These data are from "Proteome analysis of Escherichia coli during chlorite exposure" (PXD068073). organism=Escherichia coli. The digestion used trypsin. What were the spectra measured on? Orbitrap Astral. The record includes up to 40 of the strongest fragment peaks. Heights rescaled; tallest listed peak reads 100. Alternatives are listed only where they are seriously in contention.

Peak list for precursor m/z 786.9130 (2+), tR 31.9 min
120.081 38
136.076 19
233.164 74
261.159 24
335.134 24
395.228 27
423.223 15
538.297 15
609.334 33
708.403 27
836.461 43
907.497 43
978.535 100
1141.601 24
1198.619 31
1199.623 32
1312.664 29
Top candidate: LFNGYAAQVASLYR
Est. probability: 99%
Elemental formula: C73H109N19O20
Monoisotopic mass: 1571.8096 Da
Precursor mass error: +1.2 ppm
Protein match: Protein-methionine-sulfoxide reductase catalytic subunit MsrP (msrP, P76342)
Position in protein: 313-326
Taxon: Escherichia coli
Observed mass: 1571.811 Da
What each peak is:
120.081 imm(F)
136.076 imm(Y)
233.164 a(2)
261.159 b(2)
335.134 int(NGY)
538.297 y(4)
609.334 y(5)
708.403 y(6)
836.461 y(7)
907.497 y(8)
978.535 y(9)
1141.601 y(10)
1198.619 y(11)
1199.623 y(11) iso1
1312.664 y(12)